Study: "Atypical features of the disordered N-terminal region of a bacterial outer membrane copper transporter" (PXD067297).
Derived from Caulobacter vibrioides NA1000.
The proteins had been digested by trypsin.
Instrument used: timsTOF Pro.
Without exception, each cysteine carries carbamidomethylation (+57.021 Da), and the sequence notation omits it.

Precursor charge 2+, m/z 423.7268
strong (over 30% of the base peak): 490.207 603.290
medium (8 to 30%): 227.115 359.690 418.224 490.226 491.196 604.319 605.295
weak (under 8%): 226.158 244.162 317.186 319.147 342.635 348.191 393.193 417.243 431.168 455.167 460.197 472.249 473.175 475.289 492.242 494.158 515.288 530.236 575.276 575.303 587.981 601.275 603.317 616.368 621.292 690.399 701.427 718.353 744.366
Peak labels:
244.162,y2
603.317,y5
490.207,b4
603.290,b5
227.115,b2-NH3
473.175,b4-NH3
Peptide: SRMDLPK
Posterior probability: 85%
Close rivals: -
Calculated mass: 845.4429 Da
Share of listed intensity explained: 47%
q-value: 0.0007
Species: Caulobacter vibrioides
Order not shown by the fragments: S1-R2, M3-D4, P6-K7